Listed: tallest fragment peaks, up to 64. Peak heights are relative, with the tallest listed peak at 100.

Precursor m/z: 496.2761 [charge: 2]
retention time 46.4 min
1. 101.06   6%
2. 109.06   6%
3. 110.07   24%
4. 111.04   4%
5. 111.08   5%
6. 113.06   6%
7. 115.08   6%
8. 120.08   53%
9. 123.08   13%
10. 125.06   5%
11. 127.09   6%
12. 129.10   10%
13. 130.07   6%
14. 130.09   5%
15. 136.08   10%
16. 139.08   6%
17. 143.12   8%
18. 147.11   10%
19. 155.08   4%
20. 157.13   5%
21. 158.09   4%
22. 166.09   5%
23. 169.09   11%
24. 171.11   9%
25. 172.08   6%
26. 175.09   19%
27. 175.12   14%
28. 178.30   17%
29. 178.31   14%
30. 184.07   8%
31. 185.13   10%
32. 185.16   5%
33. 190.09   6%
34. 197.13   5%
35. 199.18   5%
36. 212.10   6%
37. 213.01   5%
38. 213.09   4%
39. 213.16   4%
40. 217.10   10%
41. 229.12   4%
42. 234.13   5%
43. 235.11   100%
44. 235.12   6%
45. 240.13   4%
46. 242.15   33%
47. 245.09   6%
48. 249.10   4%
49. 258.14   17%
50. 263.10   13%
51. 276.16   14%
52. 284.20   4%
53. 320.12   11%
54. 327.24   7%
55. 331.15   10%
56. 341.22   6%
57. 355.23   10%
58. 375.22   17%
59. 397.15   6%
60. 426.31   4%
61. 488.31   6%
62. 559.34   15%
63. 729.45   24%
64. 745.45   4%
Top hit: DFGLALVEK, very high, 99%
Modified residues: none
Mass error: -1.0 ppm
Matched intensity: 57%
Backbone bonds with an ion: 7 of 8
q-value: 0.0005
Organism: Scylla paramamosain
Measured neutral mass: 990.538 Da
Peptide ends: one end was not made by the enzyme
Matched peaks: 120.08 [imm. F]; 129.10 [y1-H2O]; 130.09 [y1-NH3]; 143.12 [internal-GL-CO]; 147.11 [y1]; 157.13 [internal-LA-CO]; 171.11 [internal-GL]; 185.13 [internal-LA]; 185.16 [internal-LV-CO]; 213.16 [internal-LV]; 229.12 [internal-VE]; 235.11 [a2]; 242.15 [internal-GLA]; 245.09 [b2-H2O]; 258.14 [y2-H2O]; 263.10 [b2]; 276.16 [y2]; 284.20 [internal-ALV]; 320.12 [b3]; 355.23 [internal-GLAL]; 375.22 [y3]; 488.31 [y4]; 559.34 [y5]; 729.45 [y7]

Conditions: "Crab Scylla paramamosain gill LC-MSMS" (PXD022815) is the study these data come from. The analysed material came from Scylla paramamosain. Label-free proteomics of mud crab gills to study responses to low (5 ppt) and high (33 ppt) salinity compared with 25 ppt control, after 6 hours and 10 days of exposure. Three individuals per group were sampled. Cleaved with trypsin. Which instrument and fragmentation? Orbitrap Fusion Lumos and HCD.